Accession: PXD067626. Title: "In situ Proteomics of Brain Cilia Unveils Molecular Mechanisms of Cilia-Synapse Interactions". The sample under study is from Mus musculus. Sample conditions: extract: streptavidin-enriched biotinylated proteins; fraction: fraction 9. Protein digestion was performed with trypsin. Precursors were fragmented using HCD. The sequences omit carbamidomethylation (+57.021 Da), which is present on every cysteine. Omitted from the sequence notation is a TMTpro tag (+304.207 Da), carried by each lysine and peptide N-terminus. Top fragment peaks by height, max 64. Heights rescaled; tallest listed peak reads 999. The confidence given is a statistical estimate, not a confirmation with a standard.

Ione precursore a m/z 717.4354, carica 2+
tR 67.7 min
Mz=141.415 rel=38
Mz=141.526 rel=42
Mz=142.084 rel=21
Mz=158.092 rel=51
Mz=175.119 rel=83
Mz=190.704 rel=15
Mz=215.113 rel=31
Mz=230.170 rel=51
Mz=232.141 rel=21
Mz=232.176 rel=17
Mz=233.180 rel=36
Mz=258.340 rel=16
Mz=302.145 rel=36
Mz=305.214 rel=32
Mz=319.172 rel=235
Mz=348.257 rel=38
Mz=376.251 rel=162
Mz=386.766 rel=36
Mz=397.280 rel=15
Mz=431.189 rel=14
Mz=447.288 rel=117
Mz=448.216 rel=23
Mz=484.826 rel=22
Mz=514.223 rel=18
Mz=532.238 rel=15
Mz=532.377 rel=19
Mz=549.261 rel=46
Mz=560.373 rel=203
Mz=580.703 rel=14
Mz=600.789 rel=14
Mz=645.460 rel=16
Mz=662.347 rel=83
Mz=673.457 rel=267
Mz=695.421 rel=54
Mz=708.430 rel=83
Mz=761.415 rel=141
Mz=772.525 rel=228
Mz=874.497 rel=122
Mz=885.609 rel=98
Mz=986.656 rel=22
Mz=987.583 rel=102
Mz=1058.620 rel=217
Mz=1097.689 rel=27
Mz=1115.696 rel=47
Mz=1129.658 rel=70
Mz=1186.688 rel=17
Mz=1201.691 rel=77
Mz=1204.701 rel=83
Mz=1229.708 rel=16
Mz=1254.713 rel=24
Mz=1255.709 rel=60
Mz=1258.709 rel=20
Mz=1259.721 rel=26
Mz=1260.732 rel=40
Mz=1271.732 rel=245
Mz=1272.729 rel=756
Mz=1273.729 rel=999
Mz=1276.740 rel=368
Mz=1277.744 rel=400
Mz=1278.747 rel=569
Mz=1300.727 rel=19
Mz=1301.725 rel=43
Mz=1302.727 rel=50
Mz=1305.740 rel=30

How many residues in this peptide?
The peptide is 11 residues long.

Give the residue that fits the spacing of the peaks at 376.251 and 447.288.
Delta = 71.037; match: alanine (A) (residue mass 71.037).

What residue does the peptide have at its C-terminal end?
Arginine, i.e. R.

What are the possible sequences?
AALIVLTESGR (confidence 99%)

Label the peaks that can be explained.
- 673.46: b4
- 319.17: y3
- 772.53: b5
- 1058.62: y10
- 560.37: b3
- 376.25: b1
- 761.42: y7
- 874.50: y8
- 447.29: b2
- 987.58: y9
- 885.61: b6
- 175.12: y1
- 662.35: y6
- 708.43: prec-H2O^2+
- 158.09: y1-NH3
- 1115.70: b8
- 549.26: y5
- 348.26: a1
- 302.15: y3-NH3
- 305.21: whole tag
- 215.11: y2-NH3
- 1097.69: b8-H2O
- 448.22: y4
- 986.66: b7
- 232.14: y2
- 532.38: a3
- 645.46: a4
- 532.24: y5-NH3
- 397.28: int. ALIV
- 431.19: y4-NH3

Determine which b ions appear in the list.
b1, b2, b3, b4, b5, b6, b7 and b8.